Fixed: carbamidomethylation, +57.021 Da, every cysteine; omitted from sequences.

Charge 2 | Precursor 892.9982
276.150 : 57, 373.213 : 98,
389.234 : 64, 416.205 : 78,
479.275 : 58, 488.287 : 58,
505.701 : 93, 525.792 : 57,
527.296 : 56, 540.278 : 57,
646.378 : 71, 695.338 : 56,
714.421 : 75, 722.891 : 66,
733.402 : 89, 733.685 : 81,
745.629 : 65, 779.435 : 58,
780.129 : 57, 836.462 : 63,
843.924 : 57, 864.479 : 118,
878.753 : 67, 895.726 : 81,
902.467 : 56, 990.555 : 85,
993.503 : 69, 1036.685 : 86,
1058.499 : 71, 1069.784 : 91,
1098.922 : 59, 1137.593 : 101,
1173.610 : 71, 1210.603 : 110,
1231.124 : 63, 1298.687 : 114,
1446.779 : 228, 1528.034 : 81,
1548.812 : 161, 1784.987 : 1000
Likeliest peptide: INIHGIFSVASASVIEK
Est. probability: 0.99
Not ruled out: nothing close
Molecular formula: C81H133N21O24
Calculated mass: 1783.9832 Da
Share of listed intensity explained: 42%
Backbone bonds with an ion: 8 of 16
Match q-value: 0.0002
Protein: Heat shock 70 kDa protein 4L (Hspa4l, P48722)
Residues: 484-500
Protein's organism: Mus musculus
Residues the ladder does not order: H4-I6, S8-A10, A12-V14, I15-K17
Fragment annotation:
276.150 : 57 = ?, 373.213 : 98 = ?,
389.234 : 64 = y3, 416.205 : 78 = ?,
479.275 : 58 = ?, 488.287 : 58 = ?,
505.701 : 93 = ?, 525.792 : 57 = ?,
527.296 : 56 = ?, 540.278 : 57 = ?,
646.378 : 71 = y6, 695.338 : 56 = ?,
714.421 : 75 = ?, 722.891 : 66 = y14++,
733.402 : 89 = y7, 733.685 : 81 = ?,
745.629 : 65 = ?, 779.435 : 58 = y15++,
780.129 : 57 = ?, 836.462 : 63 = y16++,
843.924 : 57 = ?, 864.479 : 118 = b8-H2O,
878.753 : 67 = ?, 895.726 : 81 = ?,
902.467 : 56 = ?, 990.555 : 85 = y10,
993.503 : 69 = ?, 1036.685 : 86 = ?,
1058.499 : 71 = ?, 1069.784 : 91 = ?,
1098.922 : 59 = ?, 1137.593 : 101 = y11,
1173.610 : 71 = ?, 1210.603 : 110 = ?,
1231.124 : 63 = ?, 1298.687 : 114 = ?,
1446.779 : 228 = ?, 1528.034 : 81 = ?,
1548.812 : 161 = ?, 1784.987 : 1000 = prec

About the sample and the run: Sample: Mus musculus. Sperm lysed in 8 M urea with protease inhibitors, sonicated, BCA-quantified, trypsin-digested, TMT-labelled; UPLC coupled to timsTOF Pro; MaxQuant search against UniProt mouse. Sample details: material: sperm from caudal epididymis; time: 8 weeks old; multiplexed genotypes: Tmem232 knockout and wild type. Proteins were subjected to digestion with trypsin. Spectra were acquired on timsTOF Pro. Multiply charged fragments may be listed at their singly charged m/z, since the data were charge-deconvoluted.